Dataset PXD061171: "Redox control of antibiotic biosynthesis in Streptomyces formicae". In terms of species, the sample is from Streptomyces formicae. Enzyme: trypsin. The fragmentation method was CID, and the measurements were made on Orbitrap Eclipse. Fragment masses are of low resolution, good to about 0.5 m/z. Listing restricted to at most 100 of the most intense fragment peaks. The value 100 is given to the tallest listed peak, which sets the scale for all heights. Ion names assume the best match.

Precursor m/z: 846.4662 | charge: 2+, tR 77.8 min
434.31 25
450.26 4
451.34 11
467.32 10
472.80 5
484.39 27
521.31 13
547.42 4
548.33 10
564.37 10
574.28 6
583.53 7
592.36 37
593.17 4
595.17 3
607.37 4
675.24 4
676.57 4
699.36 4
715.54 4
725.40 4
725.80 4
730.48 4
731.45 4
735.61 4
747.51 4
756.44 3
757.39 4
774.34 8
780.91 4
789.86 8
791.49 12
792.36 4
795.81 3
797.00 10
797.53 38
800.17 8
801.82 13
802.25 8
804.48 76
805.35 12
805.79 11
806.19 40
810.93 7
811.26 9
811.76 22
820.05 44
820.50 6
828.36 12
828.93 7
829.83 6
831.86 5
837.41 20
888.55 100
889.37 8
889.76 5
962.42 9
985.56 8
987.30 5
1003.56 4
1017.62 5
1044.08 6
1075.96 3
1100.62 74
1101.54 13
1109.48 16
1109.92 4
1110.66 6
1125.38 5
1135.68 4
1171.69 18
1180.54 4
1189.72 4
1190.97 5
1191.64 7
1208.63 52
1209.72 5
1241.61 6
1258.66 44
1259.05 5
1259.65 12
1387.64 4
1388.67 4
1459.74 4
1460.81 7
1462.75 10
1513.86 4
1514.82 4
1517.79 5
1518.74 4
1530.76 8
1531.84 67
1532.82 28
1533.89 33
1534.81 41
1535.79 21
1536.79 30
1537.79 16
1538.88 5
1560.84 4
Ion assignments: y4 (484.39); y5 (583.53); y6 (730.48); y8 (888.55); y9 (1003.56); y10 (1100.62); y11 (1171.69); y12 (1258.66); b1 (434.31); b2 (521.31); b3 (592.36); b5 (804.48); b7 (962.42); b8 (1109.48); b9 (1208.63); b12 (1517.79); y4-NH3 (467.32); y9-H2O (985.56); y12-NH3 (1241.61); b3-H2O (574.28); a3 (564.37); parent-H2O++ (837.41); b3 iso1 (593.17); b5 iso1 (805.35); y8 iso1 (889.37); y10 iso1 (1101.54); b9 iso1 (1209.72); b12 iso1 (1518.74)
Top candidate: (tmtpro)-ESAPDSAFVPVLR
Estimated probability: 99%
Mods: a TMTpro tag on the N-terminus
Chemical formula: C70[13C]7H123N17[15N]2O23
Theoretical neutral mass: 1690.9215 Da
Intensity explained: 46%
Cleavages seen: 9 of 12
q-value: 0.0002
Protein: Malonyl CoA-acyl carrier protein transacylase (KY5_7336, A0A291QLK1)
Position in protein: 4045-4057
Measured neutral mass: 1690.918 Da